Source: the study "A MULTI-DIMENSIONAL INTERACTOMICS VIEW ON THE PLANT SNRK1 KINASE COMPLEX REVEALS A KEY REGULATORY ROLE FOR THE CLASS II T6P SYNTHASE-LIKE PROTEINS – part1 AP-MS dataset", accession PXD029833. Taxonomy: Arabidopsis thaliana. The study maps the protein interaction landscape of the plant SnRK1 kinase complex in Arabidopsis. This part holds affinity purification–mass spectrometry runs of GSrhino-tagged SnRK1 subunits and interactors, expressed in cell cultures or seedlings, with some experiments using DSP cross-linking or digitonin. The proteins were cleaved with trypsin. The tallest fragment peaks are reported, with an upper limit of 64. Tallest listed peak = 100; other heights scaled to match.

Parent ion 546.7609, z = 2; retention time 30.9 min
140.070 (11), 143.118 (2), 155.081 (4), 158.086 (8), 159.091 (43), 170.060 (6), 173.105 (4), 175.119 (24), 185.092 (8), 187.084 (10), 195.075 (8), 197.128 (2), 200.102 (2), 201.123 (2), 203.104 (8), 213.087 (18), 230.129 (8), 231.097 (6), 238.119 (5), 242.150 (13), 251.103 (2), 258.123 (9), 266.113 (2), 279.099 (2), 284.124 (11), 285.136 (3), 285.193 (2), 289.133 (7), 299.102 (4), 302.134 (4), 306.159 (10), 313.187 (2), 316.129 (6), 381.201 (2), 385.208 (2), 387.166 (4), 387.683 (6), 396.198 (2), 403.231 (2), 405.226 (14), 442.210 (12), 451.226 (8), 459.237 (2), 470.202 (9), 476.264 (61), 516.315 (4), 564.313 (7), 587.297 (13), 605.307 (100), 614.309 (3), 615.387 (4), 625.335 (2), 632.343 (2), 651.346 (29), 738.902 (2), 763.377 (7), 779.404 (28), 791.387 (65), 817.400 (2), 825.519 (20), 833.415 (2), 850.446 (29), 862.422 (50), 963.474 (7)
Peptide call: ETAWEAVMR
Match confidence: 0.99
Molecular formula: C47H73N13O15S
Calculated monoisotopic mass: 1091.5070 Da
Precursor error: +0.2 ppm
Share of listed intensity explained: 64%
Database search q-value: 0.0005
Ions assigned:
175.119 → y1
306.159 → y2
405.226 → y3
476.264 → y4
605.307 → y5
791.387 → y6
396.198 → y6++
862.422 → y7
963.474 → y8
231.097 → b2
302.134 → b3
289.133 → y2-NH3
459.237 → y4-NH3
587.297 → y5-H2O
387.683 → y6-NH3++
213.087 → b2-H2O
284.124 → b3-H2O
470.202 → b4-H2O
203.104 → a2
230.129 → int AW-CO
258.123 → int AW
316.129 → int WE
387.166 → int AWE
159.091 → imm. W